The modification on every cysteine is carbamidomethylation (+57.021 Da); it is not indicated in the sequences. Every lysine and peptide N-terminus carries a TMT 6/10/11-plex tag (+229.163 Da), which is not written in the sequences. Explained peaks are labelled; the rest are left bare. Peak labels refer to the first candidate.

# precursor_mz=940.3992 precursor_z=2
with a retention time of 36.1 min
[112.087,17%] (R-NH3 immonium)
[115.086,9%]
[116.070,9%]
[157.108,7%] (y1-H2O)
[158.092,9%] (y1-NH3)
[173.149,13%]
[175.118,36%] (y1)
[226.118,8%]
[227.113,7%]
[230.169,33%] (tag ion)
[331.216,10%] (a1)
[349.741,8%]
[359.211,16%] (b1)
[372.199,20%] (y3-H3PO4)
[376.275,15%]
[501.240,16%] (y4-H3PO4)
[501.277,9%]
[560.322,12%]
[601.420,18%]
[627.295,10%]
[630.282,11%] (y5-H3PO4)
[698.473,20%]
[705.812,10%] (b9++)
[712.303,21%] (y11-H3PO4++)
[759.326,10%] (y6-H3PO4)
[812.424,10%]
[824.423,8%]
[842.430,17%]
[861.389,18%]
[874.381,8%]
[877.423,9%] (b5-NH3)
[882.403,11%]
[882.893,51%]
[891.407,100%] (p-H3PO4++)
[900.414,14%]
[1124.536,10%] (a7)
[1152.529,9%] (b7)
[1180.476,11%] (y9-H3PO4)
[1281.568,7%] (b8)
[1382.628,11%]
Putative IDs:
#1 ESRYEEEEEQS(ph)R - 99%
Chemical formula: C70[13C]4H116N20[15N]O34P | Calculated monoisotopic mass: 1878.7836 Da | Mass error: +0.1 ppm | Matched intensity: 56% | Cleavages seen: 5 of 11 | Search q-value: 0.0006 | Protein: FACT complex subunit SPT16 (SUPT16H, Q9Y5B9) | Protein positions: 1003-1014 | Protein's organism: Homo sapiens | Measured neutral mass: 1878.784 Da | Order taken from the database: S2-E7, Q10-S11

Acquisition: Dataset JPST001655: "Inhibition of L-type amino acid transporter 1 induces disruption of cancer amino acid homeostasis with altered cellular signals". Organism(s): Homo sapiens. Tryptic phosphopeptides enriched by Fe(III)-IMAC, TMT 10-plex labeled, mixed, high pH C18 fractionated; nano LC-MS/MS on Q Exactive, MS2-based TMT quantitation. Experimental condition: material: biliary tract cancer cells; strain: KKU-100; time: 15 min; extract: Fe(III)-IMAC phosphopeptide enrichment. Proteins were subjected to digestion with trypsin. The mass spectrometer was Q Exactive.